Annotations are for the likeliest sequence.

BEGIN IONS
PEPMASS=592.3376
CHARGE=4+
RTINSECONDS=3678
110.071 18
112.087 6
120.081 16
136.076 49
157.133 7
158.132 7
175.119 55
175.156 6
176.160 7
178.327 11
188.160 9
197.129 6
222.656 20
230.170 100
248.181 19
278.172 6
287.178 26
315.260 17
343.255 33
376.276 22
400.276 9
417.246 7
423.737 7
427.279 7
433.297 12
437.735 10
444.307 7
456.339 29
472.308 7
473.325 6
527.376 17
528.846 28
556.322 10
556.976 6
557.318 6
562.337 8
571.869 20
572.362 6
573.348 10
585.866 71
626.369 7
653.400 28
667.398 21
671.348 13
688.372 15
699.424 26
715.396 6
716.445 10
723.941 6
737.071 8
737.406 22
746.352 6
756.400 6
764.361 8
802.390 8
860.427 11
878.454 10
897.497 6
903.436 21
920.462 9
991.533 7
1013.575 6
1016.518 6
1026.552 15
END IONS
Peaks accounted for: 175.119 is y1 +R, 444.307 is y3 +LR, 222.656 is y3^2, 573.348 is y4 +E, 287.178 is y4^2, 688.372 is y5 +D, 920.462 is y7 +TM, 343.255 is b1 +[+229.1629]-I, 456.339 is b2 +L, 527.376 is b3 +A, 699.424 is b5 +GD, 528.846 is b6^2 +K[+229.1629], 585.866 is b7^2 +N, 667.398 is b8^2 +Y, 723.941 is b9^2 +I, 897.497 is b12^2 +TMD, 427.279 is y3-17, 556.322 is y4-17, 278.172 is y4-18^2, 671.348 is y5-17, 802.390 is y6-17, 903.436 is y7-17, 1016.518 is y8-17, 315.260 is a1, 472.308 is int K[+229.1629]N, 112.087 is imm R-17, 136.076 is imm Y, 230.170 is cleaved tag
Likeliest peptide: [+229.1629]-ILAGDK[+229.1629]NYITMDELRR (0.99)
Mods: a TMT 6/10/11-plex tag on the N-terminus and a TMT 6/10/11-plex tag on K6; Error: +0.8 ppm; Share of listed intensity explained: 63%; Source protein: Alpha-actinin-1 (ACTN1, P12814); Position in protein: 835-850; Protein's organism: Homo sapiens; Observed mass: 2365.321 Da

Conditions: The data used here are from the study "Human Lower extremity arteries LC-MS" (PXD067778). Sample: Homo sapiens. The sample: material: lower extremity artery. Proteolytic enzyme: trypsin. Tandem mass spectra were obtained on TripleTOF 5600 by means of HCD fragmentation.